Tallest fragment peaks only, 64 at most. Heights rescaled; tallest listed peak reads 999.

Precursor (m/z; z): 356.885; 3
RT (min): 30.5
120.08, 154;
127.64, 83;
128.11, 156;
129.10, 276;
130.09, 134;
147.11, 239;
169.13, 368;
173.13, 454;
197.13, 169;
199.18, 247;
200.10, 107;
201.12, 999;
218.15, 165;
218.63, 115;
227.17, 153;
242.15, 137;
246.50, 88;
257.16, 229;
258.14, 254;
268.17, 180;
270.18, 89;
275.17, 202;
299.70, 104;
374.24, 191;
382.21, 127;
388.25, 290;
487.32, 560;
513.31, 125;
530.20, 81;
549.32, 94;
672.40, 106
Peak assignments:
m/z 129.10: y1-H2O
m/z 130.09: y1-NH3
m/z 147.11: y1
m/z 169.13: int. PV-CO
m/z 173.13: a2
m/z 197.13: int. PV
m/z 201.12: b2
m/z 242.15: int. LQ
m/z 257.16: y2-H2O
m/z 258.14: y2-NH3
m/z 268.17: int. PVA
m/z 270.18: a3
m/z 275.17: y2
m/z 382.21: int. PVAN
m/z 388.25: y3
m/z 487.32: y4
m/z 672.40: y6
Likeliest peptide: VTPVANVLQK - firm
Elemental formula: C48H85N13O14; Monoisotopic mass: 1067.6339 Da; Matched intensity: 72%; Bonds covered: 6 of 9; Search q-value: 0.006; Residues whose order the peaks leave open: V1-T2, P3-V4, A5-N6

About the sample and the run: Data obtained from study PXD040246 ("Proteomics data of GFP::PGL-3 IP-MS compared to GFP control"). Biological source: Caenorhabditis elegans. Recorded for this sample: material: embryos; treatment: heat stress (26 °C); extract: GFP-Trap immunoprecipitation. Proteins were digested with trypsin. MS/MS on Orbitrap Exploris 480, fragmentation by HCD.